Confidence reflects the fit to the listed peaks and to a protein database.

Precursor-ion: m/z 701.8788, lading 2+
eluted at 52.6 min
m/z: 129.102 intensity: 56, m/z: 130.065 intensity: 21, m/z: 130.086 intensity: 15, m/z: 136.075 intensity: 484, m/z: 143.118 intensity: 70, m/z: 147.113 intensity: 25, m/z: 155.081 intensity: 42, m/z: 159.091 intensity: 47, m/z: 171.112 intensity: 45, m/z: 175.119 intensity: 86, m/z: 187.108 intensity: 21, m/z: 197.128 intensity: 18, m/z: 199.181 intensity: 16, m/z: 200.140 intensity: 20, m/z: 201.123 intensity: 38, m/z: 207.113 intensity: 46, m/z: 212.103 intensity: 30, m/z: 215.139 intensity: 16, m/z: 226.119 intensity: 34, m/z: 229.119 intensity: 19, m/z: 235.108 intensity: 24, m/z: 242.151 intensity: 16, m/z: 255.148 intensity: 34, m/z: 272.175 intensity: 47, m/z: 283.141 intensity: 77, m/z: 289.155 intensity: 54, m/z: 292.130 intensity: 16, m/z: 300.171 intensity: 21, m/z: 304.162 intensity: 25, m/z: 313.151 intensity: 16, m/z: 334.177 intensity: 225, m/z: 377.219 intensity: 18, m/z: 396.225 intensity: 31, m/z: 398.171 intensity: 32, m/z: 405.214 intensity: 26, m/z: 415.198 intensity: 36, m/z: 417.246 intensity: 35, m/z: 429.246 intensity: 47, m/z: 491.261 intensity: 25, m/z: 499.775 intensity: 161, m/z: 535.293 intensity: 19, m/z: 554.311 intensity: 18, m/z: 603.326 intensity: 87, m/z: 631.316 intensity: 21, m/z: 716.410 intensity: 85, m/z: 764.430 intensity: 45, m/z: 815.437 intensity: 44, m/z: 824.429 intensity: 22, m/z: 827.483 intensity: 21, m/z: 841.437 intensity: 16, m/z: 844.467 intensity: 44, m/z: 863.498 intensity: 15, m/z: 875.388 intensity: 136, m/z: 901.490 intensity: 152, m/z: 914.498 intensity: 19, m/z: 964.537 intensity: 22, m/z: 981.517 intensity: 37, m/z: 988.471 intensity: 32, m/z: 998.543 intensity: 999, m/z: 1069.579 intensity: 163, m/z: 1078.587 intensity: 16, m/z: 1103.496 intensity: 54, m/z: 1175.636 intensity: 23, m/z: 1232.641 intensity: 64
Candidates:
1. GLYAPGQLWLQ[Deamidated]R (prob. 0.99)
Modified residues: deamidation on Q11
Molecular formula: C66H99N17O17
Monoisotopic mass: 1401.7405 Da
Intensity explained: 76%
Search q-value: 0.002
Measured neutral mass: 1401.743 Da
Stretches of unproven order: G1-L2
Labelled peaks:
m/z: 129.102 intensity: 56 ion: ?, m/z: 130.065 intensity: 21 ion: ?, m/z: 130.086 intensity: 15 ion: ?, m/z: 136.075 intensity: 484 ion: Y immonium, m/z: 143.118 intensity: 70 ion: a_2, m/z: 147.113 intensity: 25 ion: ?, m/z: 155.081 intensity: 42 ion: int PG, m/z: 159.091 intensity: 47 ion: W immonium, m/z: 171.112 intensity: 45 ion: b_2, m/z: 175.119 intensity: 86 ion: y_1, m/z: 187.108 intensity: 21 ion: ?, m/z: 197.128 intensity: 18 ion: ?, m/z: 199.181 intensity: 16 ion: ?, m/z: 200.140 intensity: 20 ion: ?, m/z: 201.123 intensity: 38 ion: ?, m/z: 207.113 intensity: 46 ion: int YA-CO, m/z: 212.103 intensity: 30 ion: ?, m/z: 215.139 intensity: 16 ion: ?, m/z: 226.119 intensity: 34 ion: int APG, m/z: 229.119 intensity: 19 ion: ?, m/z: 235.108 intensity: 24 ion: int YA, m/z: 242.151 intensity: 16 ion: int QL, m/z: 255.148 intensity: 34 ion: ?, m/z: 272.175 intensity: 47 ion: int LW-CO, m/z: 283.141 intensity: 77 ion: int PGQ, m/z: 289.155 intensity: 54 ion: ?, m/z: 292.130 intensity: 16 ion: ?, m/z: 300.171 intensity: 21 ion: int LW, m/z: 304.162 intensity: 25 ion: y_2, m/z: 313.151 intensity: 16 ion: ?, m/z: 334.177 intensity: 225 ion: b_3, m/z: 377.219 intensity: 18 ion: a_4, m/z: 396.225 intensity: 31 ion: int PGQL, m/z: 398.171 intensity: 32 ion: ?, m/z: 405.214 intensity: 26 ion: b_4, m/z: 415.198 intensity: 36 ion: ?, m/z: 417.246 intensity: 35 ion: y_3, m/z: 429.246 intensity: 47 ion: ?, m/z: 491.261 intensity: 25 ion: y_8-NH3++, m/z: 499.775 intensity: 161 ion: y_8++, m/z: 535.293 intensity: 19 ion: y_9++, m/z: 554.311 intensity: 18 ion: ?, m/z: 603.326 intensity: 87 ion: y_4, m/z: 631.316 intensity: 21 ion: ?, m/z: 716.410 intensity: 85 ion: y_5, m/z: 764.430 intensity: 45 ion: ?, m/z: 815.437 intensity: 44 ion: ?, m/z: 824.429 intensity: 22 ion: ?, m/z: 827.483 intensity: 21 ion: ?, m/z: 841.437 intensity: 16 ion: ?, m/z: 844.467 intensity: 44 ion: y_6, m/z: 863.498 intensity: 15 ion: ?, m/z: 875.388 intensity: 136 ion: ?, m/z: 901.490 intensity: 152 ion: y_7, m/z: 914.498 intensity: 19 ion: ?, m/z: 964.537 intensity: 22 ion: ?, m/z: 981.517 intensity: 37 ion: y_8-NH3, m/z: 988.471 intensity: 32 ion: ?, m/z: 998.543 intensity: 999 ion: y_8, m/z: 1069.579 intensity: 163 ion: y_9, m/z: 1078.587 intensity: 16 ion: ?, m/z: 1103.496 intensity: 54 ion: ?, m/z: 1175.636 intensity: 23 ion: ?, m/z: 1232.641 intensity: 64 ion: y_10

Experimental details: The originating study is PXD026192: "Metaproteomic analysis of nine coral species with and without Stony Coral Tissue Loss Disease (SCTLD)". Recorded for this sample: organism: Dichocoenia stokesii; material: coral nubbin (tissue with skeleton). Digestion was done with trypsin. Note that the instrument was Orbitrap Fusion Lumos.